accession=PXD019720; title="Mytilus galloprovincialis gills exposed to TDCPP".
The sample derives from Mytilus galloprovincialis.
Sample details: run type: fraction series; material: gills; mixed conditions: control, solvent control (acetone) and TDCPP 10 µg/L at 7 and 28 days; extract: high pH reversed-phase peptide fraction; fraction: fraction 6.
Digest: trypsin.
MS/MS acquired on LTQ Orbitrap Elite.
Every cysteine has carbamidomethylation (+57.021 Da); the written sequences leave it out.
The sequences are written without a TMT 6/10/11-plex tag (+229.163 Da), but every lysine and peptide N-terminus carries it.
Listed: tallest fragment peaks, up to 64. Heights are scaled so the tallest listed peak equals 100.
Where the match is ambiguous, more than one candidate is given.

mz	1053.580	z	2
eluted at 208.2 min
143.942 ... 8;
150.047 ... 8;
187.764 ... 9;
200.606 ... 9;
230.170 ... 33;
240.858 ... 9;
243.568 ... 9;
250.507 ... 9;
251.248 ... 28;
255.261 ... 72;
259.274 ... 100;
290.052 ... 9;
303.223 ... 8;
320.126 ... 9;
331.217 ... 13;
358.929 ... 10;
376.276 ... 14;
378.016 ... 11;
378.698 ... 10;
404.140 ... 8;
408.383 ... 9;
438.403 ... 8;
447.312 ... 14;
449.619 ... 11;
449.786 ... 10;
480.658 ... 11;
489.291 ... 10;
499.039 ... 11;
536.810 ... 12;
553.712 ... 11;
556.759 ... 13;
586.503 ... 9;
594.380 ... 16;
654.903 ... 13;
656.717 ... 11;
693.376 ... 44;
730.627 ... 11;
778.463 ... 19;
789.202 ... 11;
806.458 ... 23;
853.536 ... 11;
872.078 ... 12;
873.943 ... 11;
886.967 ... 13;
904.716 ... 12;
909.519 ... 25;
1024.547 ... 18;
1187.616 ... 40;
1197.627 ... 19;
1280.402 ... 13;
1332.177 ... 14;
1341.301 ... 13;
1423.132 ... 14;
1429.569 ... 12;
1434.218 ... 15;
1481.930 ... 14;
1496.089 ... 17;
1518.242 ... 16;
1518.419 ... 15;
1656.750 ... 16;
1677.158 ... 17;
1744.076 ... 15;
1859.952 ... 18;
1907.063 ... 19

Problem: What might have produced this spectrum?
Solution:
1) TTGFGLIYDSLDFAK - secure, 99%

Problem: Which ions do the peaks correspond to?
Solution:
mz,ion
230.170,cleaved tag
303.223,a1+
331.217,b1+
376.276,y1+
447.312,y2+
489.291,b3+
594.380,y3+
693.376,b5+
778.463,a6+
806.458,b6+
909.519,y6+
1024.547,y7+
1187.616,y8+
1197.627,b9+

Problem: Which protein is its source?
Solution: Small ribosomal subunit protein eS24 (MGAL_10B046296, A0A8B6BL09), residues 71 to 85.